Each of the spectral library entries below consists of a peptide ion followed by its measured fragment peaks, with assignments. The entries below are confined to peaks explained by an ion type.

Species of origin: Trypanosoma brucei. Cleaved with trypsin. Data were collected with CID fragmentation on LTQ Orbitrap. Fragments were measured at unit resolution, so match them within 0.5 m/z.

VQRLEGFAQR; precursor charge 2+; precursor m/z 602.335
mz[367.25]=8 [b3-NH3+]
mz[374.23]=9 [y3+]
mz[384.23]=18 [b3+]
mz[469.37]=13 [a4+]
mz[488.80]=20 [y8++]
mz[553.02]=11 [y9++]
mz[578.41]=100 [y5+]
mz[579.38]=33 [y5+ isotope]
mz[593.37]=52 [precursor-H2O++]
mz[626.39]=40 [b5+]
mz[627.51]=9 [b5+ isotope]
mz[689.38]=9 [y6-H2O+]
mz[707.33]=26 [y6+]
mz[820.50]=54 [y7+]
mz[821.52]=9 [y7+ isotope]
mz[830.48]=37 [b7+]
mz[901.43]=27 [b8+]
mz[902.50]=9 [b8+ isotope]
mz[959.51]=16 [y8-NH3+]
mz[1029.55]=38 [b9+]
mz[1030.59]=21 [b9+ isotope]
Estimated confidence: 0.99

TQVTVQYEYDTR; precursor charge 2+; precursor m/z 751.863
mz[276.22]=22 [y2+]
mz[512.28]=16 [b5-NH3+]
mz[554.46]=9 [y4+]
mz[657.32]=16 [b6+]
mz[683.47]=22 [y5+]
mz[743.14]=26 [precursor-H2O++]
mz[820.25]=14 [b7+]
mz[846.36]=51 [y6+]
mz[974.49]=100 [y7+]
mz[975.53]=16 [y7+ isotope]
mz[1073.51]=40 [y8+]
mz[1174.45]=43 [y9+]
mz[1209.61]=14 [b10-H2O+]
mz[1273.50]=36 [y10+]
Estimated confidence: 0.99

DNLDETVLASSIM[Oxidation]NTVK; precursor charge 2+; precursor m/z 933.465
mz[461.40]=12 [y4+]
mz[608.34]=14 [y5+]
mz[640.62]=13 [y12++]
mz[688.52]=9 [b6+]
mz[704.55]=7 [y6-NH3+]
mz[721.50]=13 [y6+]
mz[769.39]=8 [b7-H2O+]
mz[770.32]=10 [b7-NH3+]
mz[787.53]=37 [b7+]
mz[808.47]=45 [y7+]
mz[819.27]=10 [y15++]
mz[878.53]=7 [y8-NH3+]
mz[882.31]=11 [b8-H2O+]
mz[883.30]=18 [b8-NH3+]
mz[895.60]=100 [y8+]
mz[900.62]=41 [b8+]
mz[954.42]=11 [b9-NH3+]
mz[966.50]=45 [y9+]
mz[971.30]=28 [b9+]
mz[1058.47]=29 [b10+]
mz[1079.61]=67 [y10+]
mz[1127.41]=10 [b11-H2O+]
mz[1145.59]=12 [b11+]
mz[1279.83]=17 [y12+]
mz[1405.61]=7 [b13+]
mz[1719.77]=11 [b16+]
Estimated confidence: 0.99

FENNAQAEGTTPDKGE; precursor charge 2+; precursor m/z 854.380
mz[333.32]=6 [y3+]
mz[505.15]=9 [b4+]
mz[545.27]=100 [y5+]
mz[546.23]=18 [y5+ isotope]
mz[576.34]=21 [b5+]
mz[646.32]=39 [y6+]
mz[647.25]=7 [y6+ isotope]
mz[716.50]=8 [y14++]
mz[758.19]=15 [b7-NH3+]
mz[804.33]=63 [y8+]
mz[805.15]=17 [y8+ isotope]
mz[933.43]=17 [y9+]
mz[1004.42]=40 [y10+]
mz[1005.47]=23 [y10+ isotope]
mz[1115.54]=22 [y11-NH3+]
mz[1116.63]=10 [y11-NH3+ isotope]
mz[1203.58]=26 [y12+]
mz[1317.73]=10 [y13+]
mz[1431.52]=11 [y14+]
Estimated confidence: 0.99